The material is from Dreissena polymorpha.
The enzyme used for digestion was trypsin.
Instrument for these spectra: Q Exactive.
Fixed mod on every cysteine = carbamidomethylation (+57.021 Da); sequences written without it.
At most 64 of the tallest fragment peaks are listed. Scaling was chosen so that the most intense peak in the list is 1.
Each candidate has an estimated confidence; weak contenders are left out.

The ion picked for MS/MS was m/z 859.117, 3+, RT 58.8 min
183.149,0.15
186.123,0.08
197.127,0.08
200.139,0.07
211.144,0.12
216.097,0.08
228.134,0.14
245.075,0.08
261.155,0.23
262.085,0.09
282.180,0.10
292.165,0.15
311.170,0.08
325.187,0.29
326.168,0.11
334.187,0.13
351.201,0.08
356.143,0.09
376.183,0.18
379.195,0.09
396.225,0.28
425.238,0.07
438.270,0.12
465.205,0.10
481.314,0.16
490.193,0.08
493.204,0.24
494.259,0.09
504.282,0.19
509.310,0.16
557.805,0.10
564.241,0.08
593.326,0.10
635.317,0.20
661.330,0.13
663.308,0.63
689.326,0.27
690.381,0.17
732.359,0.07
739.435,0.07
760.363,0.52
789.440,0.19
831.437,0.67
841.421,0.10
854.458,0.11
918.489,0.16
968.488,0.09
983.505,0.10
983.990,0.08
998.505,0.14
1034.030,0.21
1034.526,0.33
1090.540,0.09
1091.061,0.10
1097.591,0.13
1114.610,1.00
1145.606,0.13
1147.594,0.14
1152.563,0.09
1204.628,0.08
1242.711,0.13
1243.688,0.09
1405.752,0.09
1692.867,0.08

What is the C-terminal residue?
Lysine, symbol K.

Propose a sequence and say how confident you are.
APLNITCIDATYKPVEVSVKDNK 99%

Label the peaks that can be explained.
261.155 y2, 376.183 y3, 504.282 y4, 690.381 y6, 789.440 y7, 918.489 y8, 1114.610 y10, 557.805 y10²⁺, 1242.711 y11, 1405.752 y12, 1692.867 y15, 983.505 y17²⁺, 1034.030 y18²⁺, 1147.594 y20²⁺, 282.180 b3, 396.225 b4, 509.310 b5, 998.505 b9, 1097.591 y10-NH3, 379.195 b4-NH3, 593.326 b6-NH3, 1152.563 b11-H2O, 481.314 a5, 325.187 int(PLN), 425.238 int(PVEV), 438.270 int(PLNI), 1034.526 y18²⁺ 13C